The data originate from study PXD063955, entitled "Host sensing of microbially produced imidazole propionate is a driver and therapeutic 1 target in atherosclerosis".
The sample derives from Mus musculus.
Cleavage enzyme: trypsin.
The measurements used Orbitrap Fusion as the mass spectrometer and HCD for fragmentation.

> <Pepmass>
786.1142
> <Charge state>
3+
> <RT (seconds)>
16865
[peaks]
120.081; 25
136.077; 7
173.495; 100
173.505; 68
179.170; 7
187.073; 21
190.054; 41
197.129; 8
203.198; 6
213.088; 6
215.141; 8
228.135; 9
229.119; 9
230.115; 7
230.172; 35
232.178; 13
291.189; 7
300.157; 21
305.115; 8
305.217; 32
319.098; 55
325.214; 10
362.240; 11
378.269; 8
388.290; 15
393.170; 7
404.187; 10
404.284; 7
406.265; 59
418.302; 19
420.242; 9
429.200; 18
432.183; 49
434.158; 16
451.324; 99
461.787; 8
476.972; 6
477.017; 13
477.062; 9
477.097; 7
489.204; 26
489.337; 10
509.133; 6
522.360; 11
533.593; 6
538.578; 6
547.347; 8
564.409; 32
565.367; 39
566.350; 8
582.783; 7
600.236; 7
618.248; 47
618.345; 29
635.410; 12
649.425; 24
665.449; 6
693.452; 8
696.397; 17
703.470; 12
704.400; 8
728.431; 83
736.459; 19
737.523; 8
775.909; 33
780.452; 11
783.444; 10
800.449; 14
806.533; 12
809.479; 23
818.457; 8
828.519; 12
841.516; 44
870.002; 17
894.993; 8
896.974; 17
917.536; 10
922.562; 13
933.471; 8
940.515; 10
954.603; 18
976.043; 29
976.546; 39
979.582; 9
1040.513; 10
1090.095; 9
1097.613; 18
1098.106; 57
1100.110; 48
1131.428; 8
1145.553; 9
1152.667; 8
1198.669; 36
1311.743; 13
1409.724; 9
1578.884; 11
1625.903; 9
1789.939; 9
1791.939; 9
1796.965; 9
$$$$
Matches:
- (+304.21)-TPDLSVQLPSADLELK(+304.21) with a sodium ion in place of a proton (+21.982 Da) (unlocalised) - high, 90%
Protein: AHNAK nucleoprotein 2 (Ahnak2, A0A7N9VR94) | Precursor neutral mass: 2355.321 Da
Fragment ions: 451.324: y1, 406.265: b1, 976.546: y15++ M+1, 1198.669: y8, 305.217: whole tag, 564.409: y2, 618.345: b3, 976.043: y15++, 870.002: y13++, 800.449: b5-H2O, 1311.743: y9, 806.533: y4, 780.452: prec-NH3+++, 917.536: b6, 1625.903: y12, 378.269: a1, 818.457: b5, 693.452: y3